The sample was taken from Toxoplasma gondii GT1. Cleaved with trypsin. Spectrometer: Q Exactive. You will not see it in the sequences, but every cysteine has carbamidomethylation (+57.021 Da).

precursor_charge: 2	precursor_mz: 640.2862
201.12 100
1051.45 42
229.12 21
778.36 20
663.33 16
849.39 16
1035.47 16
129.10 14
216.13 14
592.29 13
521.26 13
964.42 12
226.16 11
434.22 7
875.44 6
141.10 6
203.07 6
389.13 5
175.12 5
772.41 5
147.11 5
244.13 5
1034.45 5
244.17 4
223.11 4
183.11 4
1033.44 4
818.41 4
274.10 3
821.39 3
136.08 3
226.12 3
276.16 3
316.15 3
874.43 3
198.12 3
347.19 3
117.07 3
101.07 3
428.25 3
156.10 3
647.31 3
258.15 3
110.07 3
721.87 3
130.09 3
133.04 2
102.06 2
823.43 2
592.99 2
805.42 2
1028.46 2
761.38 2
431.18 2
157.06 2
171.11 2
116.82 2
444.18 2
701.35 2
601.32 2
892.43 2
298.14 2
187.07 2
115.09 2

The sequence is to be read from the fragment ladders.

Precursor: m/z 640.2862; charge: 2+; neutral mass: 1278.558 Da.

y ladder (C-terminus first), start = water + proton (19.018):
y1 147.11: +128.09 = K
y2 276.16: +129.05 = E
y3 347.19: +71.03 = A
y4 434.22: +87.03 = S
y5 521.26: +87.04 = S
y6 592.29: +71.03 = A
y7 663.33: +71.04 = A
y8 778.36: +115.03 = D
y9 849.39: +71.03 = A
y10 964.42: +115.03 = D
y11 1051.45: +87.03 = S
How far from the last y ion to MH+? 228.12 = possibly D + L/I, or E + V (order not shown)

b-ion series, N-terminus onward, starting at 1.007 (a proton):
b2 229.12: +228.11 = possibly D + L/I, or E + V, or M + P (order not shown)
b3 316.15: +87.03 = S
b4 431.18: +115.03 = D

That gives {228.11}SDADAASSAEK; these steps do not settle the rest.

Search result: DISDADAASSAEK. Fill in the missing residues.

228.11 Da is DI, whose residues add up to 228.111.
Calculated mass 1278.558 Da; observed 1278.558 Da.

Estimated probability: 99%
Fragment ions: 147.11 [y1+], 276.16 [y2+], 347.19 [y3+], 434.22 [y4+], 521.26 [y5+], 592.29 [y6+], 663.33 [y7+], 778.36 [y8+], 849.39 [y9+], 964.42 [y10+], 1051.45 [y11+], 229.12 [b2+], 316.15 [b3+], 431.18 [b4+], 129.10 [y1-H2O+], 130.09 [y1-NH3+], 258.15 [y2-H2O+], 1033.44 [y11-H2O+], 298.14 [b3-H2O+], 201.12 [a2+], 187.07 [DA internal], 203.07 [SD internal], 274.10 [SDA internal], 389.13 [SDAD internal], 102.06 [imm. E], 1034.45 [y11-H2O+ isotope]